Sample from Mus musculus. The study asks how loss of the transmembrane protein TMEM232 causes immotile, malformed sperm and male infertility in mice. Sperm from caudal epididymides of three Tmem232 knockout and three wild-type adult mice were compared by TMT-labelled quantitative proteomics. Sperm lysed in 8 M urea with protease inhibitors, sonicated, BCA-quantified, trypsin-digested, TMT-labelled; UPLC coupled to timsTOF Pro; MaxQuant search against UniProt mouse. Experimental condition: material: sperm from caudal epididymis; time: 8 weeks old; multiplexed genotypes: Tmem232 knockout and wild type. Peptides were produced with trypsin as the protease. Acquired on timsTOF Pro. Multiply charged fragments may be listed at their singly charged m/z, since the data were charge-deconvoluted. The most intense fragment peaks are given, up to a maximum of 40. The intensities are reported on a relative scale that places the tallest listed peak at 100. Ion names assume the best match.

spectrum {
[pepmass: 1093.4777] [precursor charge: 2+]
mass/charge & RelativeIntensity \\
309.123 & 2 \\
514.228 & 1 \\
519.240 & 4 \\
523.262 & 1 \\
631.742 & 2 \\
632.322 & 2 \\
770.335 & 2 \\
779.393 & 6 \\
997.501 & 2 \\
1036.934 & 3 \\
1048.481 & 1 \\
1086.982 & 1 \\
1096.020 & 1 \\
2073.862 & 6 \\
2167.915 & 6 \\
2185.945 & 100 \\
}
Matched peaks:
m/z 519.24: y4
m/z 523.26: b5
m/z 632.32: y5
m/z 779.39: y6
m/z 997.50: y8
m/z 1036.93: y17^2
m/z 2185.95: parent
Potential peptides: {"IHGNTC[+57.0215]SMC[+57.0215]QAFFIQEDK": 0.90}
Precursor mass error: +0.8 ppm; Share of listed intensity explained: 85%; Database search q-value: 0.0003; Organism: Mus musculus; Order taken from the database: H2-T5, C6-Q10, A11-F12, Q15-K18